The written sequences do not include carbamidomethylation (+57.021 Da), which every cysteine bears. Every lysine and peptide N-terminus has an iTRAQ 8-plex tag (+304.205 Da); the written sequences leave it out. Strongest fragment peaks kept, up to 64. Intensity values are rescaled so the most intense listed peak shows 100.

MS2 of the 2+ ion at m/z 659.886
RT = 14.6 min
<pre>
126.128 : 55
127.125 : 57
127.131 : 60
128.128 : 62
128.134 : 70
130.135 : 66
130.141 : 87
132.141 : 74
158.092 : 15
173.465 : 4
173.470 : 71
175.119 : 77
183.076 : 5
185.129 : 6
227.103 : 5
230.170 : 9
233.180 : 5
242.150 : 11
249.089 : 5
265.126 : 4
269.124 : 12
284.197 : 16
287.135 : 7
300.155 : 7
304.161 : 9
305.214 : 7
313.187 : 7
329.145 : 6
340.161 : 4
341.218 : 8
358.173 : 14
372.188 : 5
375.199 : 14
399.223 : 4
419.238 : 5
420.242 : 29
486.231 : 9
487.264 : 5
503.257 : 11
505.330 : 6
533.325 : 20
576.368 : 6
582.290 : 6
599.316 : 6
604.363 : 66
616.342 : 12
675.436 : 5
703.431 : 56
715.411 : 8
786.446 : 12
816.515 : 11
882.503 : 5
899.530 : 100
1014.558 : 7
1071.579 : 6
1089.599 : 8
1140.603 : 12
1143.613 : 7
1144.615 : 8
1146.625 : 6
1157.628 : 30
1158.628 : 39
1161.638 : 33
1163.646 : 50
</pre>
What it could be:
1. DLAVLQAER - 99%
Modifications: only the fixed ones
Chemical formula: C50[13C]7H99N16[15N]O18
Calculated mass: 1317.7559 Da
Intensity explained: 37%
From protein: Ribosome quality control complex subunit 1 (RQC1, Q05468)
Residues: 685-693
Organism: Saccharomyces cerevisiae
Neutral mass: 1317.757 Da
Matched peaks: y_1-NH3+ (158.09), y_1+ (175.12), int LAV (284.20), y_2-NH3+ (287.14), y_2+ (304.16), tag ion (305.21), int LQA (313.19), int QAE (329.15), int VLQ (341.22), y_3-NH3+ (358.17), y_3+ (375.20), b_1+ (420.24), y_4-NH3+ (486.23), y_4+ (503.26), a_2+ (505.33), b_2+ (533.33), a_3+ (576.37), y_5-NH3+ (599.32), b_3+ (604.36), y_5+ (616.34), a_4+ (675.44), b_4+ (703.43), y_6+ (715.41), y_7+ (786.45), b_5+ (816.52), y_8-NH3+ (882.50), y_8+ (899.53)

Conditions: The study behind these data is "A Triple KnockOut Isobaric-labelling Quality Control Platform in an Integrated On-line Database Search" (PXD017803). Biological source: Saccharomyces cerevisiae. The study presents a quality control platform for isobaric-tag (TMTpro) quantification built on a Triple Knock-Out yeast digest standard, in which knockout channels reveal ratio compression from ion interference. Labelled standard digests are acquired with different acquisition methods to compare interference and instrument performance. The proteins were cleaved with trypsin. Fragmentation was carried out by HCD.